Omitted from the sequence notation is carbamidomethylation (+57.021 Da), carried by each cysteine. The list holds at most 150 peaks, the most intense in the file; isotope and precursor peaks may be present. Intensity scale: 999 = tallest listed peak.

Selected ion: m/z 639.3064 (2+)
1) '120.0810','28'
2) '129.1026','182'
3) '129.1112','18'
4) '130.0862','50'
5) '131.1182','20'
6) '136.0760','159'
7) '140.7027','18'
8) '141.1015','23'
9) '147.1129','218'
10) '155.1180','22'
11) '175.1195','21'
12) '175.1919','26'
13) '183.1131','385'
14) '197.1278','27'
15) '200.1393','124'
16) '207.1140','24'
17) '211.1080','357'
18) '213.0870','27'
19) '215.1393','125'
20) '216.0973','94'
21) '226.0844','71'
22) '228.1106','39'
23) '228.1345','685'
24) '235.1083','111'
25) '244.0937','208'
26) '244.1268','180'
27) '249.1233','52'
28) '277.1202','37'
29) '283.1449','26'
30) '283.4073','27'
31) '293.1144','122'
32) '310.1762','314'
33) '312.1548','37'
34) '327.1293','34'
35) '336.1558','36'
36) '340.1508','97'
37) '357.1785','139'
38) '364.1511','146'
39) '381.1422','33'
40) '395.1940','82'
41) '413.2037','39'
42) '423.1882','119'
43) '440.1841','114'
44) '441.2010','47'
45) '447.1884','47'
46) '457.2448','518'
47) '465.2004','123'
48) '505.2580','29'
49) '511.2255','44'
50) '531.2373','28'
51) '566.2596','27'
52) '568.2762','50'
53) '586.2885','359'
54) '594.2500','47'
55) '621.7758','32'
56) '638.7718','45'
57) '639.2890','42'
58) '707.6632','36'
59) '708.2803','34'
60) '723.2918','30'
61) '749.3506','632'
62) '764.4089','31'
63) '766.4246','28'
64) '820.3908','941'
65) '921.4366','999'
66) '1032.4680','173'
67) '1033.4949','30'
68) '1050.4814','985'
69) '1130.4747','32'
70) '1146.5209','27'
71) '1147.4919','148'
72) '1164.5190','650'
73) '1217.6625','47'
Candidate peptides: {"LNETAYEFYK": 0.99}
Molecular formula: C60H84N12O19
Calculated mass: 1276.5976 Da
Error: +0.5 ppm
Matched intensity: 82%
Organism: Trichoplusia ni
Measured neutral mass: 1276.598 Da
Order not shown by the fragments: none
Ions assigned: 120.0810 -> immonium F, 129.1026 -> y1-18, 130.0862 -> y1-17, 136.0760 -> immonium Y, 147.1129 -> y1, 200.1393 -> a2, 207.1140 -> int. AY-28, 211.1080 -> b2-17, 216.0973 -> int. NE-28, 226.0844 -> int. NE-18, 228.1345 -> b2, 235.1083 -> int. AY, 244.0937 -> int. NE, 249.1233 -> int. EF-28, 277.1202 -> int. EF, 293.1144 -> int. YE, 310.1762 -> y2, 336.1558 -> int. TAY, 340.1508 -> b3-17, 357.1785 -> b3, 364.1511 -> int. AYE, 440.1841 -> int. YEF, 441.2010 -> b4-17, 457.2448 -> y3, 465.2004 -> int. ETAY, 568.2762 -> y4-18, 586.2885 -> y4, 749.3506 -> y5, 820.3908 -> y6, 921.4366 -> y7, 1032.4680 -> y8-18, 1050.4814 -> y8, 1146.5209 -> y9-18, 1147.4919 -> y9-17, 1164.5190 -> y9

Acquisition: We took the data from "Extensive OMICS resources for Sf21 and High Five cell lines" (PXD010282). Species in the dataset: Spodoptera frugiperda and Trichoplusia ni. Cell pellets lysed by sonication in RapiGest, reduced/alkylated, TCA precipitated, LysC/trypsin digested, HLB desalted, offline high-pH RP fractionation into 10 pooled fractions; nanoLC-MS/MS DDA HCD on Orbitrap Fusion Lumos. Enzyme used for proteolysis: trypsin. The peak lists were processed by MaxQuant, which moves fragments of known charge to their 1+ m/z.